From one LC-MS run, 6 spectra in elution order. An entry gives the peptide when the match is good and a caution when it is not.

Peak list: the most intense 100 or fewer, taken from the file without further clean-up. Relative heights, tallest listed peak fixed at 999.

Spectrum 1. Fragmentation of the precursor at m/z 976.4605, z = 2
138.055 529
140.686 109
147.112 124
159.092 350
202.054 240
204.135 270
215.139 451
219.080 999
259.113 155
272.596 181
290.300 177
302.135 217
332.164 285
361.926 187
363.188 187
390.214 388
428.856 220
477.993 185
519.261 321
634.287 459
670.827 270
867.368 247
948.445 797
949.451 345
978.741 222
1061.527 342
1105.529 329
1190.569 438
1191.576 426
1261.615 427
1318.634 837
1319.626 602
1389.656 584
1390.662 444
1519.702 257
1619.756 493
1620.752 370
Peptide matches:
1) AM[Oxidation]ITEAGAEITNVDEWGK at M+1 (prob. 99%)
Molecular formula: C83H131N21O31S; Organism: Anaerostipes caccae
Labelled peaks: 147.112 [y1]; 159.092 [imm. W]; 204.135 [y2]; 215.139 [int. IT]; 219.080 [b2]; 302.135 [int. TEA]; 332.164 [b3]; 390.214 [y3]; 519.261 [y4]; 634.287 [y5]; 948.445 [y8]; 949.451 [y8 M+1]; 1061.527 [y9]; 1190.569 [y10]; 1191.576 [y10 M+1]; 1261.615 [y11]; 1318.634 [y12]; 1319.626 [y12 M+1]; 1389.656 [y13]; 1390.662 [y13 M+1]; 1619.756 [y15]; 1620.752 [y15 M+1]

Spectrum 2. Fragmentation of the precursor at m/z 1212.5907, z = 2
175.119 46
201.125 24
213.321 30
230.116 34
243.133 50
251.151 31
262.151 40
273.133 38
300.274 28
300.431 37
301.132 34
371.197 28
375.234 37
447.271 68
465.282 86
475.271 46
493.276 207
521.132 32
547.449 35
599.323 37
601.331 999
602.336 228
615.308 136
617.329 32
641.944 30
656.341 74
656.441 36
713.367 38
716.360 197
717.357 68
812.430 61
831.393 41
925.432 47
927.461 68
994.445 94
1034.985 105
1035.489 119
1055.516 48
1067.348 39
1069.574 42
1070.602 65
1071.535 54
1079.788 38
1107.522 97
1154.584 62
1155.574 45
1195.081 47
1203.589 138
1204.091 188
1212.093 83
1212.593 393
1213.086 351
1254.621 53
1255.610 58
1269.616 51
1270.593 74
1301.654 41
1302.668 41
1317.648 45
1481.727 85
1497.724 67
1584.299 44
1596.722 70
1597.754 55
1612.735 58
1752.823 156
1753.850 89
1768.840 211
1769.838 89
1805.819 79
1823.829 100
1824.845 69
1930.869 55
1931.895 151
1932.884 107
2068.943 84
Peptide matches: no confident match

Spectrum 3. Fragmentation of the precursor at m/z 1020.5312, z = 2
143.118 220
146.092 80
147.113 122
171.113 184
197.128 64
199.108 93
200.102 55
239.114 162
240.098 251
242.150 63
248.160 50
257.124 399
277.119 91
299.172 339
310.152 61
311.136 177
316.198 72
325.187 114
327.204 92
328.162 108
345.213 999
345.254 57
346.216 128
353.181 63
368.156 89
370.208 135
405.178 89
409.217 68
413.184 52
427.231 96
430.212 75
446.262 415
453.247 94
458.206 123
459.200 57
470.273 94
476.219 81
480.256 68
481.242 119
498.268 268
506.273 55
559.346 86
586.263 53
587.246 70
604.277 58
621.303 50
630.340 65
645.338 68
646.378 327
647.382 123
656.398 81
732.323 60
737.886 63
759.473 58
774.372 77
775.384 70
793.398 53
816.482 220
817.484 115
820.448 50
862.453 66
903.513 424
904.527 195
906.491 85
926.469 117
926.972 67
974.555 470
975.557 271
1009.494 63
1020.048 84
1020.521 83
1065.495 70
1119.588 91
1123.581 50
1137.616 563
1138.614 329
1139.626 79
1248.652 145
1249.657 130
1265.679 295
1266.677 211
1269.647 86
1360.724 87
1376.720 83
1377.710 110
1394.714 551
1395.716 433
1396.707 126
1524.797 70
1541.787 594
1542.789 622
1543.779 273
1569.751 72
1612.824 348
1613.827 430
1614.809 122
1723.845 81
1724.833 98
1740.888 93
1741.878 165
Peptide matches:
1) GIQQAFEQYASGLSLTPTK at M+1 (prob. 99%)
Molecular formula: C91H143N23O30; Organism: Anaerostipes caccae
Labelled peaks: 143.118 [a2]; 147.113 [y1]; 171.113 [b2]; 199.108 [int. TP]; 200.102 [int. QA]; 242.150 [int. IQ]; 248.160 [y2]; 257.124 [int. QQ]; 277.119 [int. FE]; 299.172 [b3]; 327.204 [y3-H2O]; 328.162 [int. QQA]; 345.213 [y3]; 346.216 [y3 M+1]; 370.208 [int. IQQ]; 405.178 [int. FEQ]; 409.217 [b4-H2O]; 427.231 [b4]; 446.262 [y4]; 470.273 [a5]; 480.256 [b5-H2O]; 481.242 [b5-NH3]; 498.268 [b5]; 559.346 [y5]; 645.338 [b6]; 646.378 [y6]; 647.382 [y6 M+1]; 759.473 [y7]; 774.372 [b7]; 816.482 [y8]; 817.484 [y8 M+1]; 903.513 [y9]; 926.469 [y17-NH3^2+]; 926.972 [y17-NH3^2+ M+1]; 974.555 [y10]; 975.557 [y10 M+1]; 1065.495 [b9]; 1119.588 [y11-H2O]; 1137.616 [y11]; 1138.614 [y11 M+1]; 1139.626 [y11 M+2]; 1248.652 [y12-NH3]; 1249.657 [y12-NH3 M+1]; 1265.679 [y12]; 1266.677 [y12 M+1]; 1376.720 [y13-H2O]; 1377.710 [y13-NH3]; 1394.714 [y13]; 1395.716 [y13 M+1]; 1541.787 [y14]; 1542.789 [y14 M+1]; 1543.779 [y14 M+2]; 1612.824 [y15]; 1613.827 [y15 M+1]; 1723.845 [y16-NH3]; 1740.888 [y16]; 1741.878 [y16 M+1]

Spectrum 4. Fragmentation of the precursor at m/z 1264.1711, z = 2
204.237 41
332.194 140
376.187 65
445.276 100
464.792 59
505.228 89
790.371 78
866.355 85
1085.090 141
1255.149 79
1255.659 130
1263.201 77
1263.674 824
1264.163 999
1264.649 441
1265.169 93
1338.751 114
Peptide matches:
1) EIDFLGNAVNNPERPMVAILGGAK at M+2 (prob. 50%)
Labelled peaks: 332.194 [y4]; 376.187 [int. IDF]; 445.276 [y5]; 505.228 [b4]; 1338.751 [y13]

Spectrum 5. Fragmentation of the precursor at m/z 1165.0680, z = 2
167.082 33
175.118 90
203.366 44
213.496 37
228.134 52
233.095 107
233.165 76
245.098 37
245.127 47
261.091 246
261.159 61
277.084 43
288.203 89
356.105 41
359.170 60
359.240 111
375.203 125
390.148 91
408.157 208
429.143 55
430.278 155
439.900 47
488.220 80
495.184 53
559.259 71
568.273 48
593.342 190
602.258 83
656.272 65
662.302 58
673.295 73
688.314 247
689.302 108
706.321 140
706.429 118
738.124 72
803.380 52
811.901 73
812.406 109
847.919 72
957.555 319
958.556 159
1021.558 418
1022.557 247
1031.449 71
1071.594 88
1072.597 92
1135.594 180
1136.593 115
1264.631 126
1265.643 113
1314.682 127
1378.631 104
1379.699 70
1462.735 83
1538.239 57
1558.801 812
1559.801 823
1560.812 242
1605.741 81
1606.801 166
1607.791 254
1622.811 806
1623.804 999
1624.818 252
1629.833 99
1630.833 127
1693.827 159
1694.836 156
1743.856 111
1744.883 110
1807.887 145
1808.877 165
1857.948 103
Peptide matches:
1) EMFLNAPFNENPAM[Oxidation]LYAAIR at M+1 (prob. 90%)
2) EMFLNAPFNENP[Oxidation]AMLYAAIR at M+1 (prob. 5%)
Positional isomers that this scan does not fully resolve.
Molecular formula: C105H158N26O30S2; Organism: Anaerostipes caccae
Labelled peaks for the leading candidate: 175.118 [y1]; 228.134 [int. LN]; 233.095 [a2]; 233.165 [int. FL-CO]; 245.127 [int. PF]; 261.091 [b2]; 261.159 [int. FL]; 288.203 [y2]; 359.170 [int. PFN]; 359.240 [y3]; 375.203 [int. FLN]; 390.148 [b3-H2O]; 408.157 [b3]; 430.278 [y4]; 593.342 [y5]; 602.258 [int. PFNEN]; 688.314 [b6-H2O]; 689.302 [b6-NH3]; 706.321 [b6]; 706.429 [y6]; 803.380 [b7]; 811.901 [y14^2+]; 812.406 [y14^2+ M+1]; 957.555 [y9-CH4SO]; 958.556 [y9-CH4SO M+1]; 1021.558 [y9]; 1022.557 [y9 M+1]; 1071.594 [y10-CH4SO]; 1072.597 [y10-CH4SO M+1]; 1135.594 [y10]; 1136.593 [y10 M+1]; 1264.631 [y11]; 1265.643 [y11 M+1]; 1314.682 [y12-CH4SO]; 1558.801 [y14-CH4SO]; 1559.801 [y14-CH4SO M+1]; 1560.812 [y14-CH4SO M+2]; 1605.741 [y14-NH3]; 1622.811 [y14]; 1623.804 [y14 M+1]; 1624.818 [y14 M+2]; 1629.833 [y15-CH4SO]; 1630.833 [y15-CH4SO M+1]; 1693.827 [y15]; 1694.836 [y15 M+1]; 1807.887 [y16]; 1808.877 [y16 M+1]

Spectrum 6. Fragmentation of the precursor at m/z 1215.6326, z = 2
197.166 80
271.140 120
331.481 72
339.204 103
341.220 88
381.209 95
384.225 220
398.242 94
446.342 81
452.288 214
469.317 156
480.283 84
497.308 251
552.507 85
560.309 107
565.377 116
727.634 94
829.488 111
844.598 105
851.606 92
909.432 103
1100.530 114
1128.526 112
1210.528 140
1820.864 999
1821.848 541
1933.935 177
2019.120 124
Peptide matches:
1) GVNLLIPVDTVVADDFSN[Deamidated]DANIK (prob. 80%)
Labelled peaks: 271.140 [b3]; 341.220 [int. NLL]; 384.225 [b4]; 469.317 [a5]; 480.283 [b5-NH3]; 497.308 [b5]; 560.309 [y5]; 909.432 [y8]; 1210.528 [y11]; 1820.864 [y17]; 1933.935 [y18]

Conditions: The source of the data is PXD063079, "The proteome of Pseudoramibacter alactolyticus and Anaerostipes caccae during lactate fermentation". Organisms in this study: Anaerostipes caccae and Pseudoramibacter alactolyticus. Proteomics of the chain-elongating bacteria Pseudoramibacter alactolyticus and Anaerostipes caccae grown on lactate with added acetate. For P. alactolyticus, the effect of leaving out acetate on the soluble proteome was also tested by comparing cultures grown on lactate with and without acetate. Conditions of this sample: material: cells; time: mid-exponential phase. The sample was digested using trypsin. Setup: Q Exactive, HCD.